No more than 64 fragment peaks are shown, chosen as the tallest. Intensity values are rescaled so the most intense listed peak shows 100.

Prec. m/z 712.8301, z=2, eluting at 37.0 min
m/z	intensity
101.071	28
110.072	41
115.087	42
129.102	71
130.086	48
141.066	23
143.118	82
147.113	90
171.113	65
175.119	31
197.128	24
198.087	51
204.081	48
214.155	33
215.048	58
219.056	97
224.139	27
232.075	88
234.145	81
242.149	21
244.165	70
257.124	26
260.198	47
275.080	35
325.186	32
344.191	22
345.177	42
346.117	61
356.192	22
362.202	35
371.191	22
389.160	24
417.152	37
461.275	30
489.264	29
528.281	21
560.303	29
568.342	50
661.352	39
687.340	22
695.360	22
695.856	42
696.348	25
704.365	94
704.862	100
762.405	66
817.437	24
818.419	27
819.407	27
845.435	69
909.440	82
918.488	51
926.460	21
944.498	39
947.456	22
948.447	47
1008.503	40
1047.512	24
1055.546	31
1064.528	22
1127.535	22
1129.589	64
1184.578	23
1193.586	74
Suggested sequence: AC(+57.02)GGAVM(+15.99)TTANDIK
ID confidence: 0.99
Molecular formula: C56H97N17O22S2; Calculated mass: 1423.6436 Da; Mass error: +1.5 ppm; Share of listed intensity explained: 39%; Bond coverage: 10 of 13; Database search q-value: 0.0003; Source protein: T-complex protein 1 subunit eta (CCT7, Q9VHL2); Precursor neutral mass: 1423.646 Da; Order not shown by the fragments: A1-C2, N11-D12
Peak labels: 129.10 y1-H2O; 130.09 y1-NH3; 147.11 y1; 204.08 a2; 232.08 b2; 260.20 y2; 275.08 internal C(+57.02)GG; 346.12 b4; 389.16 a5; 417.15 b5; 489.26 y4; 560.30 y5; 661.35 y6; 762.41 y7; 845.44 y8-CH4SO; 909.44 y8; 944.50 y9-CH4SO; 1008.50 y9; 1129.59 y12-CH4SO; 1193.59 y12

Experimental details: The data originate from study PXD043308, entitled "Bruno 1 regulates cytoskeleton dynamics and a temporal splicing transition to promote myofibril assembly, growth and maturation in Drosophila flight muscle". The material is from Drosophila melanogaster. The sample: material: flight muscle. Digestion of the proteins employed trypsin. Acquisition: HCD on Q Exactive HF.